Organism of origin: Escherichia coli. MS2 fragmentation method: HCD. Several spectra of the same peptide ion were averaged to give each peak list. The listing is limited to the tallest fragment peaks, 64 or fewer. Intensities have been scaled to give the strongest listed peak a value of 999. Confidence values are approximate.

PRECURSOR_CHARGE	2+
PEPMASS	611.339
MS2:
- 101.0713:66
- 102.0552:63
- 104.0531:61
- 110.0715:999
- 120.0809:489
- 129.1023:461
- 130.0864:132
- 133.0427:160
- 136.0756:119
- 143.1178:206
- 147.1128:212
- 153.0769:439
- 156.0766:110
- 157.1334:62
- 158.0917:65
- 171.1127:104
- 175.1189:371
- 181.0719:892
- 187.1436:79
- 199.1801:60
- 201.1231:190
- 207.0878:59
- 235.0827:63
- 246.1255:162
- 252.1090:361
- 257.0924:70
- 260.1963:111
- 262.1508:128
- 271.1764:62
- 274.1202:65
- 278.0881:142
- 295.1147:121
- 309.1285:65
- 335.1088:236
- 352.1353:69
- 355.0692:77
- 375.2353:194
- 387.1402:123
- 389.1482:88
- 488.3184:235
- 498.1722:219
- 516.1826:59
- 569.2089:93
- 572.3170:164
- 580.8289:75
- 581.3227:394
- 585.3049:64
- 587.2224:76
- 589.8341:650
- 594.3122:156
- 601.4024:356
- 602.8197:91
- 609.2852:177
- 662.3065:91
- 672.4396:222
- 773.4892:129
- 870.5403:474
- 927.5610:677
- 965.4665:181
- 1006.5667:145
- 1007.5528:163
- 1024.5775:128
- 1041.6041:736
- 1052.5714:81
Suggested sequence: (+43.01)-HNGPTALILSR
How sure: confident
Modified residues: carbamylation on the N-terminus
Formula: C52H88N18O16
Calculated monoisotopic mass: 1220.6626 Da
Protein's organism: Escherichia coli
Order taken from the database: none
Explained peaks: immonium H 110.0715, a1 153.0769, y1-NH3 158.0917, y1 175.1189, b1 181.0719, int(LS) 201.1231, y2 262.1508, b2-NH3 278.0881, b2 295.1147, b3-NH3 335.1088, b3 352.1353, y3 375.2353, y4 488.3184, y5 601.4024, precursor-NH3^2+ 602.8197, y6 672.4396, y7 773.4892, y8 870.5403, y9 927.5610, y10-NH3 1024.5775, y10 1041.6041